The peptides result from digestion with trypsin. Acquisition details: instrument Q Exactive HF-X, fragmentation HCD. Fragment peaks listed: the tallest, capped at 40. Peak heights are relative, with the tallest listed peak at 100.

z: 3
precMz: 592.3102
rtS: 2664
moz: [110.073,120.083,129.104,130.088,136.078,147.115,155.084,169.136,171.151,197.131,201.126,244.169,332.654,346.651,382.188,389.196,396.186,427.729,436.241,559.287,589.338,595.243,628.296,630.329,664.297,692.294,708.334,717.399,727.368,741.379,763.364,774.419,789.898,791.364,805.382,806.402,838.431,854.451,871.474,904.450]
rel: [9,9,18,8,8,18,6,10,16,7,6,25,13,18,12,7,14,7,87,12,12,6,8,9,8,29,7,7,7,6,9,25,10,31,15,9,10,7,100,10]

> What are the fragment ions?
immonium H (110.07), immonium F (120.08), y1-H2O (129.10), y1-NH3 (130.09), immonium Y (136.08), y1 (147.12), internal PG (155.08), a2 (169.14), b2 (197.13), b6 2+ (396.19), y9-NH3 2+ (427.73), y9 2+ (436.24), y15 3+ (559.29), y6 (589.34), internal FM[Oxidation]YH (595.24), internal PFM[Oxidation]YH (692.29), y7 (717.40), b6-CH4SO (727.37), a6 (763.36), y8 (774.42), y14 2+ (789.90), b6 (791.36), internal PFM[Oxidation]YHI (805.38), b15-NH3 2+ (806.40), y15 2+ (838.43), y9-NH3 (854.45), y9 (871.47), b7 (904.45)

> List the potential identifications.
VPFM[Oxidation]YHIPGQTNGGIK [near certain]